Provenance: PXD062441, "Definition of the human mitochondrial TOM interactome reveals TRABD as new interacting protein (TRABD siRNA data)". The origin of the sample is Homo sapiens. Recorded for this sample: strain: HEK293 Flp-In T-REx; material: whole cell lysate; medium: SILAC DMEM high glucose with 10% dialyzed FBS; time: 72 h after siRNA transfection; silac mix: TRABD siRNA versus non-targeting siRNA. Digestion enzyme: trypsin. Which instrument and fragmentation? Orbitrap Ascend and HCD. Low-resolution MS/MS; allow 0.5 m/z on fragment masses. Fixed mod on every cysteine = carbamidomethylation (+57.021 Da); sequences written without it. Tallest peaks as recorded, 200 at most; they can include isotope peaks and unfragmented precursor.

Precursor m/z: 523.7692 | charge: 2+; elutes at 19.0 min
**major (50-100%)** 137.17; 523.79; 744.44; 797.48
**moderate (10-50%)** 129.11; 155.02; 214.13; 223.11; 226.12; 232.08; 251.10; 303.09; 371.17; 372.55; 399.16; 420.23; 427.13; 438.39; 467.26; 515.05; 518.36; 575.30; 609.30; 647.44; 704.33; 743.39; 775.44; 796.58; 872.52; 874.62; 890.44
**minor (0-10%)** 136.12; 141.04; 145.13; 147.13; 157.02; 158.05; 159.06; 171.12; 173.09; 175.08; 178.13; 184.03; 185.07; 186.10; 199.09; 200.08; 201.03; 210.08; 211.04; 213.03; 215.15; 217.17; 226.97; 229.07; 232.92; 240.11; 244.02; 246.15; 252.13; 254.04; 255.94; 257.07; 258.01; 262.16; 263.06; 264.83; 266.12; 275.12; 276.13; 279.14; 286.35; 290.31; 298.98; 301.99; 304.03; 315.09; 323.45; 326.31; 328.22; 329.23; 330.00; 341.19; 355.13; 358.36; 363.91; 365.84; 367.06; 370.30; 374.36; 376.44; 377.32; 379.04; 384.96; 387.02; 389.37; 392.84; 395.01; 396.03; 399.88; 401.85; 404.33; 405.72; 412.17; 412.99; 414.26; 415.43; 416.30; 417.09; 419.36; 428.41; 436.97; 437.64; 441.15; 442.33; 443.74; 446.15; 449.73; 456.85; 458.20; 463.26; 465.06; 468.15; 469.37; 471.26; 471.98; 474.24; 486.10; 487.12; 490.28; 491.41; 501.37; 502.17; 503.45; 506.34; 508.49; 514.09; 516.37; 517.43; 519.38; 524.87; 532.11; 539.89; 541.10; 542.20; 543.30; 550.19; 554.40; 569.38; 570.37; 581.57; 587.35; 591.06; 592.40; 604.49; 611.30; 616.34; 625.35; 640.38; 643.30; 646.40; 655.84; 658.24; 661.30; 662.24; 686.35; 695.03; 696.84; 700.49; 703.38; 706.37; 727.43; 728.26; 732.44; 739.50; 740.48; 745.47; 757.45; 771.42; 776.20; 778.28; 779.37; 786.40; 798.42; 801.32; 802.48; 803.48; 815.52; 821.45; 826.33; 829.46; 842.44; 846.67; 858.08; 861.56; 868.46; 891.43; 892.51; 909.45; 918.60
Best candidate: NAERTATAGR [very strong, 99%]
Mods: none; Formula: C40H71N17O16; Calculated monoisotopic mass: 1045.5265 Da; Bonds covered: 7 of 9; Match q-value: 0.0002; Protein match: Integrator complex subunit 10 (INTS10, Q9NVR2); Protein positions: 52-61; Species: Homo sapiens; Order taken from the database: N1-A2, T5-A6
Peak labels: 797.48 is b8-H2O; 744.44 is b7; 214.13 is y2-H2O; 515.05 is parent-H2O++; 872.52 is b9; 232.08 is y2; 303.09 is y3; 175.08 is y1; 315.09 is b3; 186.10 is b2; 643.30 is b6; 404.33 is y4; 745.47 is b7 isotope; 471.26 is b4; 815.52 is b8